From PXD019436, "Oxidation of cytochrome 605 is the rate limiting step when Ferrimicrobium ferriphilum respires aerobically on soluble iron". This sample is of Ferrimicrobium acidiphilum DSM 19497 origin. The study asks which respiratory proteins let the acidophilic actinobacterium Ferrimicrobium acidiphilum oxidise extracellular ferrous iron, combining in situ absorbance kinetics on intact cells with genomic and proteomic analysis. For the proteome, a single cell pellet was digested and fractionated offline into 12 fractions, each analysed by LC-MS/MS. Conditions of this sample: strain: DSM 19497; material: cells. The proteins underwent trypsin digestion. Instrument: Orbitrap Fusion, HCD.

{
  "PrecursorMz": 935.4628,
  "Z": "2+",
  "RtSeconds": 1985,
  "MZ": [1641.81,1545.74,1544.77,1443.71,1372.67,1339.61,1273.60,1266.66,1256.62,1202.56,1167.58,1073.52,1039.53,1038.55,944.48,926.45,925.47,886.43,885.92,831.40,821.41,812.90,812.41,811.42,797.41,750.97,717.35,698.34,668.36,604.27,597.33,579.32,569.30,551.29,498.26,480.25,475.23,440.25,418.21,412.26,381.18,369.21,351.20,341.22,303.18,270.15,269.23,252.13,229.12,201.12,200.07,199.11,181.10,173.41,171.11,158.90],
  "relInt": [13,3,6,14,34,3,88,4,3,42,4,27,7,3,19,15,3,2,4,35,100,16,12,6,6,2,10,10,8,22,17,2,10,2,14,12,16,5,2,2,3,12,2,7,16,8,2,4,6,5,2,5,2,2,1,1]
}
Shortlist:
1. VEPTAVAEEINIEGDQR, 0.99
Mods: none | Molecular formula: C78H128N22O31 | Calculated mass: 1868.9116 Da | Error: -0.3 ppm | Explained intensity: 91% | Backbone bonds with an ion: 14 of 16 | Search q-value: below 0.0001 | Source protein: Uncharacterized protein (FEAC_13850, A0A0D8FUC5) | Protein positions: 235-251
Peak assignments: 821.41 y15^2+; 1273.60 y11; 1202.56 y10; 831.40 y7; 1372.67 y12; 1073.52 y9; 604.27 y5; 944.48 y8; 597.33 b6; 812.90 y15-NH3^2+; 303.18 y2; 475.23 y4; 926.45 b9; 1443.71 y13; 498.26 b5; 1641.81 y15; 812.41 y15-H2O^2+; 480.25 b5-H2O; 369.21 int(PTAV); 717.35 y6; 569.30 int(PTAVAE); 668.36 b7; 270.15 int(PTA); 1039.53 b10; 341.22 int(INI); 229.12 b2; 797.41 b8; 1544.77 y14; 440.25 int(PTAVA); 199.11 int(PT); 201.12 a2; 1266.66 b12; 252.13 int(PTA-H2O); 579.32 b6-H2O; 418.21 y3; 181.10 int(PT-H2O); 171.11 int(AV)